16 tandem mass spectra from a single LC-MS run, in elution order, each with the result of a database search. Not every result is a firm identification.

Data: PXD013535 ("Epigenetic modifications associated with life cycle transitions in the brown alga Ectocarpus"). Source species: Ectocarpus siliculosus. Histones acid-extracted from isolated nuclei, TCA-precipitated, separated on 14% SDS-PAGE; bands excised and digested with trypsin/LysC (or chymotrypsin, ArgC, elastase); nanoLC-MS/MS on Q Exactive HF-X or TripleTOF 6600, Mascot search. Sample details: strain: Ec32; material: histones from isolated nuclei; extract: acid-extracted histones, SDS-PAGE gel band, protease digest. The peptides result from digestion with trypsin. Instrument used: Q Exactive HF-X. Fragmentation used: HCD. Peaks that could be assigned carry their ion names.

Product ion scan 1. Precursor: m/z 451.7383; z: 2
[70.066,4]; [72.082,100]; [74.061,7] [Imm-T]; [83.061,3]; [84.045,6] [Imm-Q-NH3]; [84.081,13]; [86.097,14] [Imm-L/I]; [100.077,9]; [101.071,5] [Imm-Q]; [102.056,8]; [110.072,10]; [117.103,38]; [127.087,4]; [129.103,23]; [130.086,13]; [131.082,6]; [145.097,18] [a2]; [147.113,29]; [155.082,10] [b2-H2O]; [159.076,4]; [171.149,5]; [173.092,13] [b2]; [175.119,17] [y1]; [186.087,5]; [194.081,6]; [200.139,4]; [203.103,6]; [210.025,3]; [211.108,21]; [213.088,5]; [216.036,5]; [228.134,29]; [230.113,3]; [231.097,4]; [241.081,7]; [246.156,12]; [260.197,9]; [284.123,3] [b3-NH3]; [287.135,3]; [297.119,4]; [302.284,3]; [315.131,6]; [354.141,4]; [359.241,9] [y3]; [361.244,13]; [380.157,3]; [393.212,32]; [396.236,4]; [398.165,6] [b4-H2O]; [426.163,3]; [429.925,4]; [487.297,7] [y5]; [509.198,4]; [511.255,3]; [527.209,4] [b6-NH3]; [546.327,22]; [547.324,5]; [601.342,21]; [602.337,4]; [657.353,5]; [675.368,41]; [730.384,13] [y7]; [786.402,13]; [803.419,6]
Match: ATQDGAALR
Probability correct: 0.70
Other contenders: none in contention

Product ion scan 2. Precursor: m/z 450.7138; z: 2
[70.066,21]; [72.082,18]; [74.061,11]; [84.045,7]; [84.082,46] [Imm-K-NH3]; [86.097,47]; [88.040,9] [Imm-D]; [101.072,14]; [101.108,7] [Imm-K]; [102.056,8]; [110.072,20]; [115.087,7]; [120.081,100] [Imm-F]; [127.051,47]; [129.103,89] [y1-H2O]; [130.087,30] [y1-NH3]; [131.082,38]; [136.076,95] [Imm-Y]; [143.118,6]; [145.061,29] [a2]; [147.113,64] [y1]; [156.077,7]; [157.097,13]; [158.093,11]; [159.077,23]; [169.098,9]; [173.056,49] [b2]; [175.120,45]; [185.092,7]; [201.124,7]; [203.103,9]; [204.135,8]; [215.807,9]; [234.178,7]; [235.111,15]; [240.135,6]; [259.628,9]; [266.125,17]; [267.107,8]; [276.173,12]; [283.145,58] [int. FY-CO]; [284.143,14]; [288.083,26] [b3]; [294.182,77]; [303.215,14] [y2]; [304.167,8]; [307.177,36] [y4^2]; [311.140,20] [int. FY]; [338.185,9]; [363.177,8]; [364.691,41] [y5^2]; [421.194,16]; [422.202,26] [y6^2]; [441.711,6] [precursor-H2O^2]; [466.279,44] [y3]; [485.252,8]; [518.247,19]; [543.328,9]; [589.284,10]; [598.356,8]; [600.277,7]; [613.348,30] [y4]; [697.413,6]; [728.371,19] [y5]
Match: GDDFYRK
Probability correct: 0.95
Other contenders: none in contention

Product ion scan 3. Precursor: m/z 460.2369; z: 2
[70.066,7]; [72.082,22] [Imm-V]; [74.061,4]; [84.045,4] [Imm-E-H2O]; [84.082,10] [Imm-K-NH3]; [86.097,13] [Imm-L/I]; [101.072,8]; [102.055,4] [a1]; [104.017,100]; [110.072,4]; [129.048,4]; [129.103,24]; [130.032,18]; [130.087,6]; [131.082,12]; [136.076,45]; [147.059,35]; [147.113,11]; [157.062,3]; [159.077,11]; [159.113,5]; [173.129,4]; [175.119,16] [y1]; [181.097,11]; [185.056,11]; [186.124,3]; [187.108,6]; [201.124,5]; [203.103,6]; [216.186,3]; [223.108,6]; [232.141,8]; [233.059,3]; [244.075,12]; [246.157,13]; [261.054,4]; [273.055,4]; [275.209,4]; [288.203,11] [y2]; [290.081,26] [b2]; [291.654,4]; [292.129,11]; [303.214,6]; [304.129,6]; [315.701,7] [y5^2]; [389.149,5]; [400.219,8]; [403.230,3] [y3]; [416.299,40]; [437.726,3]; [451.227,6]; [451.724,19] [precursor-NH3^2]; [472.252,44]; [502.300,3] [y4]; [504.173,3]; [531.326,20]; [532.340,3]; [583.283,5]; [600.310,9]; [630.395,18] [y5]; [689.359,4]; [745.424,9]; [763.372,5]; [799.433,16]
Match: EC(+57.02)KVDLR
Probability correct: 0.70
Other contenders: none in contention

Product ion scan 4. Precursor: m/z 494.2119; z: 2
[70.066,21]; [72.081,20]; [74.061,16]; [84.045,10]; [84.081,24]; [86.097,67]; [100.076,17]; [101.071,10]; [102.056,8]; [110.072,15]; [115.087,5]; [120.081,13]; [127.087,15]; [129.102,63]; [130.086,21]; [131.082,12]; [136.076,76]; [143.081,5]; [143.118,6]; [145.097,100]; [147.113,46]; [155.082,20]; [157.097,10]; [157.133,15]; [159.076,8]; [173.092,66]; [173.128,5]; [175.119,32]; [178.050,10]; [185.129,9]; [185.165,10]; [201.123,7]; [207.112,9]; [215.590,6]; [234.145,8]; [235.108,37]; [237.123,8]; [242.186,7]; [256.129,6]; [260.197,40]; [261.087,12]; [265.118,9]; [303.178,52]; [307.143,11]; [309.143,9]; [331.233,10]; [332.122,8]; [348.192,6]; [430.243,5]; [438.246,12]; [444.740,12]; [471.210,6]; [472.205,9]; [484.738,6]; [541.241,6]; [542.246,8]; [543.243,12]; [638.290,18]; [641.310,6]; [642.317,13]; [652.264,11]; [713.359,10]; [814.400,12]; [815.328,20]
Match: not identified

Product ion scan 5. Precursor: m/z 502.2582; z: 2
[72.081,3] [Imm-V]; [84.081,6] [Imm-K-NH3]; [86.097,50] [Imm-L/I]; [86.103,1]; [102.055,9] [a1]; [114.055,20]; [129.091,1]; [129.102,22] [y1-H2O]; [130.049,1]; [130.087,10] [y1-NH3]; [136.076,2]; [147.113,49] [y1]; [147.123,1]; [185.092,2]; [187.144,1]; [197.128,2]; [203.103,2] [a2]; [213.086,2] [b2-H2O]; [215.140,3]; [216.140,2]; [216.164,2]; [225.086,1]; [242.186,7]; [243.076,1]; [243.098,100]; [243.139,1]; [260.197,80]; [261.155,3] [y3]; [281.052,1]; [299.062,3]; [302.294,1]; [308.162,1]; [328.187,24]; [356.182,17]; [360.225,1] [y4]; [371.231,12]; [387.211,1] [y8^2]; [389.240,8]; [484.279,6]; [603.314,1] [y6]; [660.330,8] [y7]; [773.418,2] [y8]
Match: ETLGDQVGGK
Probability correct: 0.85
Other contenders: none in contention

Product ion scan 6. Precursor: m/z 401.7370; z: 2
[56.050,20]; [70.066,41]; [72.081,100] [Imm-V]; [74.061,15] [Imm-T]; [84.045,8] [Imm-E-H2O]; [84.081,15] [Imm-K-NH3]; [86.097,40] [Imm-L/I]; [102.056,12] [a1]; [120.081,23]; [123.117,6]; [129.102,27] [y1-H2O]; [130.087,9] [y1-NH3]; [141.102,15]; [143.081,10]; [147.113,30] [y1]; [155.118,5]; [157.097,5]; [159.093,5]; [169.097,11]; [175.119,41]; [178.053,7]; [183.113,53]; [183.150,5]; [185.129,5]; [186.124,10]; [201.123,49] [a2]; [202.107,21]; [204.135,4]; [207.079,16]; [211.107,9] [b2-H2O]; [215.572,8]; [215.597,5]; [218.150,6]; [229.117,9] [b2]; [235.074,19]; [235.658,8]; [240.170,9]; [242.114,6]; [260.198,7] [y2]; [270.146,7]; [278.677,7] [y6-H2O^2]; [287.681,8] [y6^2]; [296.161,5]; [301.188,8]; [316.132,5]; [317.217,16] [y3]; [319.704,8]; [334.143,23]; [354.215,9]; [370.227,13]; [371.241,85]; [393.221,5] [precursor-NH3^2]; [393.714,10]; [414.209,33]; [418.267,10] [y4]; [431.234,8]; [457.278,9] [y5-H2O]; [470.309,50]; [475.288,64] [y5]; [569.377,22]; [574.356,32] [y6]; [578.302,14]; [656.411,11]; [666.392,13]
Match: EVVGTGLK
Probability correct: 0.95
Other contenders: none in contention
Apparently also in the isolation window: M(+15.99)SVVPVR/2 at m/z 402.23, with 175.119 y1; 235.074 b2; 334.143 b3; 371.241 y3; 470.309 y4; 569.377 y5; 656.411 y6

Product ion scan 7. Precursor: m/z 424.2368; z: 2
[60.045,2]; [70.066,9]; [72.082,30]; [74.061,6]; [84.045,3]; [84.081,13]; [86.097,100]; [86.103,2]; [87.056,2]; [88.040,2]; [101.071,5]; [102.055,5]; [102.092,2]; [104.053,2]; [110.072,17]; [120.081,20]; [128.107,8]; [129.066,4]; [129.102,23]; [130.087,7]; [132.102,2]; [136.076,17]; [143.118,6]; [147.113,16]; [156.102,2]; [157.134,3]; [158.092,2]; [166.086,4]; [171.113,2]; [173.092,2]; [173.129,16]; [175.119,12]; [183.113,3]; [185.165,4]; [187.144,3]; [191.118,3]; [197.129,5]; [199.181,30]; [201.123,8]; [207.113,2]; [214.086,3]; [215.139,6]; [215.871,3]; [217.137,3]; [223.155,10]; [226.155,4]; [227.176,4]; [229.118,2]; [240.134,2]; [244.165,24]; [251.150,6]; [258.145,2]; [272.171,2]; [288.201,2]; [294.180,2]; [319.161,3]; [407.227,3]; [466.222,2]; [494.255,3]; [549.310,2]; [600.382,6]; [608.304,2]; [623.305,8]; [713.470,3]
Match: unassigned

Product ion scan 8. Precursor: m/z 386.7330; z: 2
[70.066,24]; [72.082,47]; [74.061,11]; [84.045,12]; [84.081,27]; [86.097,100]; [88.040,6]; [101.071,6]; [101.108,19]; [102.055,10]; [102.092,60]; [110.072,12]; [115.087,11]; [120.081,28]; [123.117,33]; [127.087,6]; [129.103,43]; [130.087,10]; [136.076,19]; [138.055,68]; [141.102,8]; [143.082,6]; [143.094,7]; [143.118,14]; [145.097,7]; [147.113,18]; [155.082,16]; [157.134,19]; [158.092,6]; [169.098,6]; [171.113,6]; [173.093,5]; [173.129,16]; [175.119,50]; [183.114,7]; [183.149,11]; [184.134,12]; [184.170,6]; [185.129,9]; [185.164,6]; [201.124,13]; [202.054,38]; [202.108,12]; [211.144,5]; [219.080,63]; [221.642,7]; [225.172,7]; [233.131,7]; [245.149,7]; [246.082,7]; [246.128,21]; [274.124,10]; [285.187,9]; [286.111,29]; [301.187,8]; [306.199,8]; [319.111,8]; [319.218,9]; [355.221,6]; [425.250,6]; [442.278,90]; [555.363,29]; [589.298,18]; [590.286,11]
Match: not identified

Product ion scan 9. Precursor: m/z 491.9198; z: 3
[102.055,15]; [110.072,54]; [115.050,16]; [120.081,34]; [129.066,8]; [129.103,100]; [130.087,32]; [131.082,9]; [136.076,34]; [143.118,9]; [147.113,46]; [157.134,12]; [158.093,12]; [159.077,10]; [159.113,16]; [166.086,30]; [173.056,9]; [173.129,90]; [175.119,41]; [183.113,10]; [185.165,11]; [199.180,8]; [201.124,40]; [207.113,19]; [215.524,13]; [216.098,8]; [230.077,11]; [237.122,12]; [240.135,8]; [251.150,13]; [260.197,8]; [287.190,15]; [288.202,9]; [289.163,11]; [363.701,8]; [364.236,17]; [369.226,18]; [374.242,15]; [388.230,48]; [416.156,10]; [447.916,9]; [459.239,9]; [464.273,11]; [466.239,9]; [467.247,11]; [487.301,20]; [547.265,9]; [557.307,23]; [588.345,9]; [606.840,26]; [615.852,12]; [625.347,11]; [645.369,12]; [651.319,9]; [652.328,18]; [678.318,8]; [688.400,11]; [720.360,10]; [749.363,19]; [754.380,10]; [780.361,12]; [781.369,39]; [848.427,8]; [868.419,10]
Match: no confident match

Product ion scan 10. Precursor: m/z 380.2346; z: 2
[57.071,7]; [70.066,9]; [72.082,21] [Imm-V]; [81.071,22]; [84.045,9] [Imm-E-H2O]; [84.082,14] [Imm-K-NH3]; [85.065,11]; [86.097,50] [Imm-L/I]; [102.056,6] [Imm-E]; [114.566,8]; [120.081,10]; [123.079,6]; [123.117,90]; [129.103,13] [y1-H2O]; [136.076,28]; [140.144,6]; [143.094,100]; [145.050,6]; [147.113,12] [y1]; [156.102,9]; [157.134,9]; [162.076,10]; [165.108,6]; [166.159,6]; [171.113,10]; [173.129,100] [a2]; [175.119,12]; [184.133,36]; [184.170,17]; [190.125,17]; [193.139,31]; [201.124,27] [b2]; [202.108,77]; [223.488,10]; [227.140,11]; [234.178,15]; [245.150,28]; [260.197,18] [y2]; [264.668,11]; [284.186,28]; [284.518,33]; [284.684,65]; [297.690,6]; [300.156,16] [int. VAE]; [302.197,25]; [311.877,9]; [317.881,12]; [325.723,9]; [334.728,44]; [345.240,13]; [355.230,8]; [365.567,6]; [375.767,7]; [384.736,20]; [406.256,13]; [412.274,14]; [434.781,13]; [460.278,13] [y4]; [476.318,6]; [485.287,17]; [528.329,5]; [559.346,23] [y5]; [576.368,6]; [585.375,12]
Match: SLVAEIK
Probability correct: 0.40
Other contenders: none in contention

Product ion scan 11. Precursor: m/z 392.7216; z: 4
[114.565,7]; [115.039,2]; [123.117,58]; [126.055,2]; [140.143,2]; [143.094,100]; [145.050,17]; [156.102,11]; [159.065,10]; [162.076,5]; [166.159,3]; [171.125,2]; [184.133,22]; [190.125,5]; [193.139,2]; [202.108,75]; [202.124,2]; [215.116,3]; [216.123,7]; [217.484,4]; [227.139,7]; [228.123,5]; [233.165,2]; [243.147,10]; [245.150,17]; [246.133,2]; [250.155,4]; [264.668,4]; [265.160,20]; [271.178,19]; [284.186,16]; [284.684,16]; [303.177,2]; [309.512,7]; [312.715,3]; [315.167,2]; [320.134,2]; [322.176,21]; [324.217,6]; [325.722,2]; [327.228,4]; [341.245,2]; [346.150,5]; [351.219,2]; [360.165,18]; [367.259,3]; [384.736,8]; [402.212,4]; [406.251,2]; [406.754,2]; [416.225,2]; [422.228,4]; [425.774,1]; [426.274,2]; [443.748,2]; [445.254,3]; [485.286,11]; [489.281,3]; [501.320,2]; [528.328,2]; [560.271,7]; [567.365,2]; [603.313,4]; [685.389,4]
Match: none found

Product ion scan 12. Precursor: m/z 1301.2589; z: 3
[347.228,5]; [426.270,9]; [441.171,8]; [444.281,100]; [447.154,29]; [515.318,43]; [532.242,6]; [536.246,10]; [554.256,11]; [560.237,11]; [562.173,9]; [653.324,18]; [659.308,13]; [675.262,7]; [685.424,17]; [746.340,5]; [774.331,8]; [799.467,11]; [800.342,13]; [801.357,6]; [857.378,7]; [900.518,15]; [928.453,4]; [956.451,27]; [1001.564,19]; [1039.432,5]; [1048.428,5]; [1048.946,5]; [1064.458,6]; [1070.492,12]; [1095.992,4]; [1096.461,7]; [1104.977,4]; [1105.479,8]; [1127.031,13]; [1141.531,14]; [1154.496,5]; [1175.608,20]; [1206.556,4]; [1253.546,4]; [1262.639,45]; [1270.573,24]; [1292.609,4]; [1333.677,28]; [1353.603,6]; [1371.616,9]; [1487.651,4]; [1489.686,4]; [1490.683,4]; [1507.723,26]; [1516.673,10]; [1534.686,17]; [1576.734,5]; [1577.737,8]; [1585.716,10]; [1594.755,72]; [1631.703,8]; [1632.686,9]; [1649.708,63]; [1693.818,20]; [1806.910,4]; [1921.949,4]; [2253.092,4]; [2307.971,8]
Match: unknown

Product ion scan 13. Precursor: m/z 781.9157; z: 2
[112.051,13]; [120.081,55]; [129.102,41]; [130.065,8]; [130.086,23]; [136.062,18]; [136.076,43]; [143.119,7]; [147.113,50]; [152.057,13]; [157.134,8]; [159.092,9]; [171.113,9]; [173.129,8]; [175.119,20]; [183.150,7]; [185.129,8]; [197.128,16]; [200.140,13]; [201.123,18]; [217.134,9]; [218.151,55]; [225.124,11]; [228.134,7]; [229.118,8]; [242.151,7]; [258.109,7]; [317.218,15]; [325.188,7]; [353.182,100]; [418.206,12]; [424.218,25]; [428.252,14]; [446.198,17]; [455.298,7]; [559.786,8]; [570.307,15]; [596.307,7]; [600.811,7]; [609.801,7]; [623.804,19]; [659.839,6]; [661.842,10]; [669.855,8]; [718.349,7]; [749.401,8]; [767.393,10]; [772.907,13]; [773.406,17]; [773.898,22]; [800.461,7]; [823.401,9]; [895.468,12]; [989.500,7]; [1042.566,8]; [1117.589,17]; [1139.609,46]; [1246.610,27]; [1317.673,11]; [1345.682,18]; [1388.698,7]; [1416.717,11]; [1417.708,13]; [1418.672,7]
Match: not identified

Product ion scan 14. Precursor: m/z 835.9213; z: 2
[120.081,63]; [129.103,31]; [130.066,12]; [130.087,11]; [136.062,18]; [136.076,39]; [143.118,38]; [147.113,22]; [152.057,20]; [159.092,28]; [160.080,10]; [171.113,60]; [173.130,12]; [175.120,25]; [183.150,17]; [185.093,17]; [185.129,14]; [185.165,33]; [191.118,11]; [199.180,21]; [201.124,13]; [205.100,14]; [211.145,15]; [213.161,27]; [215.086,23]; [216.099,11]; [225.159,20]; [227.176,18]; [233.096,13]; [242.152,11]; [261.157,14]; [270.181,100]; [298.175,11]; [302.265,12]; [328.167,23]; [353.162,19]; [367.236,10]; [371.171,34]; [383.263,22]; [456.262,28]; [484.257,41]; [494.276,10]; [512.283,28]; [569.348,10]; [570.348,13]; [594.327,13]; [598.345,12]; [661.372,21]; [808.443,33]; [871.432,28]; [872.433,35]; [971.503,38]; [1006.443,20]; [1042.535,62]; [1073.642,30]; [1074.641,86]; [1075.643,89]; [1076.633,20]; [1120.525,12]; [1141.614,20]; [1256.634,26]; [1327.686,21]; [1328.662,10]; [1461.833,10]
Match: no peptide assigned

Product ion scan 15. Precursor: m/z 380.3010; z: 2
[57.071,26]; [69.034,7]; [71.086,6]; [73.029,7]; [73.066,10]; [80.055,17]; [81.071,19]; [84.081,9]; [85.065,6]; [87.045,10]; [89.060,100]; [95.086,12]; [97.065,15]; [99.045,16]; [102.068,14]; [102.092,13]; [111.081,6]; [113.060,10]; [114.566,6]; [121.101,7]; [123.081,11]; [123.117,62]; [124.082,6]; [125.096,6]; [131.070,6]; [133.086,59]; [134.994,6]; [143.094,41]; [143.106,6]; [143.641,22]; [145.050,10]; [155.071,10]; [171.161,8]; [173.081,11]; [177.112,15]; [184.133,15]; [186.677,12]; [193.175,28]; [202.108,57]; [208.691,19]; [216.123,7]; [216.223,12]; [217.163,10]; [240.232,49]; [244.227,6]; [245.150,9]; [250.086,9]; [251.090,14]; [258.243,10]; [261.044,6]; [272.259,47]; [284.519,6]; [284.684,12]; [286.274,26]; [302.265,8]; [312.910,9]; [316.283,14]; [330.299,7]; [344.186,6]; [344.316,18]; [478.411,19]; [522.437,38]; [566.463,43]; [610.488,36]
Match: not identified

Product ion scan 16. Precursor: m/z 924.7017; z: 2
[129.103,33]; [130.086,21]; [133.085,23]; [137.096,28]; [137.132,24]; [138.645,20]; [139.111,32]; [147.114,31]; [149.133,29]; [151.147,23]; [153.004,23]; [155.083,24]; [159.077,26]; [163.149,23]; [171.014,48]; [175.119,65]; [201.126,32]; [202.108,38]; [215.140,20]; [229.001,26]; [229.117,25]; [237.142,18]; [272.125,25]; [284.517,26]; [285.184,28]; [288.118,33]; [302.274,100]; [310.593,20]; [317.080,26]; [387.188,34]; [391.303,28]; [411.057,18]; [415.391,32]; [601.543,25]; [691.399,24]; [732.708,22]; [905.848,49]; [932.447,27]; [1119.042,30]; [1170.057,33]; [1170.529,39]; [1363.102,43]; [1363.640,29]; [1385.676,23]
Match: none found